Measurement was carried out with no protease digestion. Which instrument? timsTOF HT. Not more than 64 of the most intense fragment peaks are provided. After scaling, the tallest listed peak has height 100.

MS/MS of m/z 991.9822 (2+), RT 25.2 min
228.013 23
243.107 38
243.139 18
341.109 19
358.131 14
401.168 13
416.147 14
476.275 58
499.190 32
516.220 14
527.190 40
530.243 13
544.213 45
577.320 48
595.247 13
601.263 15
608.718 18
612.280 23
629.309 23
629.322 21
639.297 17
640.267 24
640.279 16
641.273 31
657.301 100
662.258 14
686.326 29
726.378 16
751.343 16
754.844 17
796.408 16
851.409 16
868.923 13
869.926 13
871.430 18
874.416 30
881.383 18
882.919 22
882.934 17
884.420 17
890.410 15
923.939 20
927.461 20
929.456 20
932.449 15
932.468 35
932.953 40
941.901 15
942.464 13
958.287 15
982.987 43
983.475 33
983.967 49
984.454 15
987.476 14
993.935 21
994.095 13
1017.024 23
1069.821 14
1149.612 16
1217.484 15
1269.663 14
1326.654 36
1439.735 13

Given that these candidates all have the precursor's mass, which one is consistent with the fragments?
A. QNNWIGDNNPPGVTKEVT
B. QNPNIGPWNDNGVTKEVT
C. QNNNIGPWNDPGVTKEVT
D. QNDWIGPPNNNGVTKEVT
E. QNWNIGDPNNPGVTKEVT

D, QNDWIGPPNNNGVTKEVT. Matching the b and y ions to the spectrum gives 5 for A, 5 for B, 5 for C, 11 for D and 5 for E.

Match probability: 0.99
Peak annotations: 476.275 y(4), 577.320 y(5), 1269.663 y(12), 1326.654 y(13), 1439.735 y(14), 243.107 b(2), 358.131 b(3), 544.213 b(4), 657.301 b(5), 882.919 b(16)++, 932.449 b(17)++, 341.109 b(3)-NH3, 527.190 b(4)-NH3, 639.297 b(5)-H2O, 640.267 b(5)-NH3, 890.410 b(8)-H2O, 874.416 b(16)-NH3++, 923.939 b(17)-NH3++, 516.220 a(4), 982.987 precursor-H2O++, 983.475 precursor-NH3++